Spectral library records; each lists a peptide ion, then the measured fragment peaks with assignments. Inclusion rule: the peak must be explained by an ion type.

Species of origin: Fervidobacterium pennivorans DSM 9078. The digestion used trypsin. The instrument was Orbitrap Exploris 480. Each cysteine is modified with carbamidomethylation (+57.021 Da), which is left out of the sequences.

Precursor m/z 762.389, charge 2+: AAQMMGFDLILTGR
120.081;28.9 (immonium F)
143.081;20.3 (b2)
175.119;12.9 (y1)
200.103;10.4 (internal AQ)
232.140;8.8 (y2)
271.140;57.8 (b3)
320.123;11.5 (internal GFD)
333.188;11.7 (y3)
402.179;13.4 (b4)
446.273;18.9 (y4)
559.359;10.0 (y5)
672.440;24.1 (y6)
682.345;9.8 (y12-H2O²⁺)
787.467;22.0 (y7)
934.537;19.5 (y8)
991.555;100.0 (y9)
1122.597;70.5 (y10)
1253.636;47.3 (y11)
Assignment confidence: almost certain, 99%

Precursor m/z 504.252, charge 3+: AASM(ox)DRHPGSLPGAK
129.102;100.0 (y1-H2O)
130.086;40.3 (y1-NH3)
143.081;23.0 (b2)
147.113;74.5 (y1)
218.150;10.5 (y2)
226.117;14.1 (internal PGA)
258.144;8.8 (y3-NH3)
363.711;36.1 (y8²⁺)
372.224;44.4 (y4)
510.285;8.1 (y10²⁺)
629.365;18.4 (y7)
648.273;8.8 (b6)
721.339;13.9 (b7-CH4SO)
726.422;15.2 (y8)
785.337;19.6 (b7)
Assignment confidence: almost certain, 99%

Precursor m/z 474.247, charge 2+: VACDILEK
129.102;99.6 (y1-H2O)
130.086;15.4 (y1-NH3)
133.043;24.7 (immonium C(cam))
143.118;100.0 (a2)
147.113;37.6 (y1)
171.113;49.4 (b2)
258.144;20.0 (y2-H2O)
276.154;23.1 (y2)
347.102;24.1 (internal ACD)
389.145;36.2 (internal CDI)
389.242;32.8 (y3)
460.184;14.9 (internal ACDI)
502.324;23.8 (y4)
617.352;27.0 (y5)
777.379;81.5 (y6)
848.417;90.1 (y7)
Assignment confidence: almost certain, 99%